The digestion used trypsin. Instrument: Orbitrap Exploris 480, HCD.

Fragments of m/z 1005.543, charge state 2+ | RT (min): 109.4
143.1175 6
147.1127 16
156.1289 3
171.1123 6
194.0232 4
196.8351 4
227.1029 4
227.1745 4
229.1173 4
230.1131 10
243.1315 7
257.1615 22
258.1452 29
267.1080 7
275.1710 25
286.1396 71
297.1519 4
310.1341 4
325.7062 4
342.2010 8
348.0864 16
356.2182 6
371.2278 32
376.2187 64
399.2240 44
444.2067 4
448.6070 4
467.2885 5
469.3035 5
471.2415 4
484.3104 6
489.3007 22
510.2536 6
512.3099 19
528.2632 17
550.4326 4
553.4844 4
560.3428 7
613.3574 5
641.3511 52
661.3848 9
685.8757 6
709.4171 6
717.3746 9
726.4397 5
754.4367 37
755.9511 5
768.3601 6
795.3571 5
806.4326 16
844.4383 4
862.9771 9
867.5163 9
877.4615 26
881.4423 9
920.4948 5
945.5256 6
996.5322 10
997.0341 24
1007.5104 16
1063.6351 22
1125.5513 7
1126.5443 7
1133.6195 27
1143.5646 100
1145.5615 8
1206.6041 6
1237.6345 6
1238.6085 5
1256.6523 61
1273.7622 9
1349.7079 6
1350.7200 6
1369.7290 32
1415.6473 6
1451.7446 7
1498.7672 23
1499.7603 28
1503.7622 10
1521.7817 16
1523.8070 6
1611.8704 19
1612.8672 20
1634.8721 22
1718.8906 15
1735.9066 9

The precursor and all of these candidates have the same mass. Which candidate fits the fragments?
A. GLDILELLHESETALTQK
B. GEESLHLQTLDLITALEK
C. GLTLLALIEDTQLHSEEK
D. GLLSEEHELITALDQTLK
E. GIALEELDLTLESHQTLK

Selected: A, GLDILELLHESETALTQK.

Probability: 99%
Assigned peaks: y(1) 147.1127; y(2) 275.1710; y(3) 376.2187; y(4) 489.3007; y(5) 560.3428; y(6) 661.3848; y(8) 877.4615; y(10) 1143.5646; y(11) 1256.6523; y(12) 1369.7290; y(13) 1498.7672; y(14) 1611.8704; y(14)²⁺ 806.4326; y(15)²⁺ 862.9771; y(16)²⁺ 920.4948; b(2) 171.1123; b(3) 286.1396; b(4) 399.2240; b(5) 512.3099; b(6) 641.3511; b(7) 754.4367; b(8) 867.5163; b(10) 1133.6195; b(12) 1349.7079; b(14) 1521.7817; b(15) 1634.8721; b(16) 1735.9066; y(2)-H2O 257.1615; y(10)-H2O 1125.5513; y(10)-NH3 1126.5443; b(14)-H2O 1503.7622; a(2) 143.1175; a(3) 258.1452; a(4) 371.2278; a(5) 484.3104; a(6) 613.3574; a(7) 726.4397; prec-H2O²⁺ 996.5322; prec-NH3²⁺ 997.0341; internal-IL 227.1745; internal-LD 229.1173; internal-TQ 230.1131; internal-LE 243.1315; internal-HE 267.1080; internal-LDI 342.2010; internal-ILE 356.2182; internal-ILEL 469.3035; internal-DILE 471.2415; b(12)+i 1350.7200; y(13)+i 1499.7603; y(14)+i 1612.8672